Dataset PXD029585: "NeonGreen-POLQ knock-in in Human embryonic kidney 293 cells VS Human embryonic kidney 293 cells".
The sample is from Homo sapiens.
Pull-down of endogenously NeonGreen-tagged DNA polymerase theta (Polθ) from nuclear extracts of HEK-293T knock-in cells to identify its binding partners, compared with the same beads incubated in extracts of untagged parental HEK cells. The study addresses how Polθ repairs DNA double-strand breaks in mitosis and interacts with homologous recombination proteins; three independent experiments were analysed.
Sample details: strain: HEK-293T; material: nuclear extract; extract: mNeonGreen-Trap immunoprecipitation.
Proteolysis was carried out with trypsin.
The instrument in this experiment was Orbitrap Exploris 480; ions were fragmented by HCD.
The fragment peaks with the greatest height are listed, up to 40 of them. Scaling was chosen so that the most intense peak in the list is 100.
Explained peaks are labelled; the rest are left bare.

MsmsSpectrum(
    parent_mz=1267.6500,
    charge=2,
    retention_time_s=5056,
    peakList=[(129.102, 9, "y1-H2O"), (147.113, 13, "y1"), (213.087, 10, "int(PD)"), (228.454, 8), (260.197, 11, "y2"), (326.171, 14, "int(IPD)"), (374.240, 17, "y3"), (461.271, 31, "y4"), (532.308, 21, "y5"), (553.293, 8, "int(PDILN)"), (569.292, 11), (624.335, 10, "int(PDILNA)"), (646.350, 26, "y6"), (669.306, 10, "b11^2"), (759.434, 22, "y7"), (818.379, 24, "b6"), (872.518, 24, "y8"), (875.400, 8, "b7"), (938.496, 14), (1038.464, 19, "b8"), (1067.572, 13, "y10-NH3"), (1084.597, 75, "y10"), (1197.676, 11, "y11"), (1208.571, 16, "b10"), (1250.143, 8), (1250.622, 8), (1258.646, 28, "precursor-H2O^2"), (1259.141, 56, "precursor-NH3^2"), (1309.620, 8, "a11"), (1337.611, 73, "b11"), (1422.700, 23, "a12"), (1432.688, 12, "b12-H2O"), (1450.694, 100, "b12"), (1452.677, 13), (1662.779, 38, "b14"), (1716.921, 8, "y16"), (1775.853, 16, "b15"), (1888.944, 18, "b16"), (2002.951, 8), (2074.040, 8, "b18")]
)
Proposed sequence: ERQQFEGYGLEIPDILNASNLK [near certain, 99%]
Modified residues: none; Elemental formula: C112H176N30O37; Precursor mass error: +1.6 ppm; Explained intensity: 92%; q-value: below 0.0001; Protein: Translation machinery-associated protein 16 (TMA16, Q96EY4); Measured neutral mass: 2533.285 Da; Order not fixed by the main ion series: E1-E6, G9-L10, P13-D14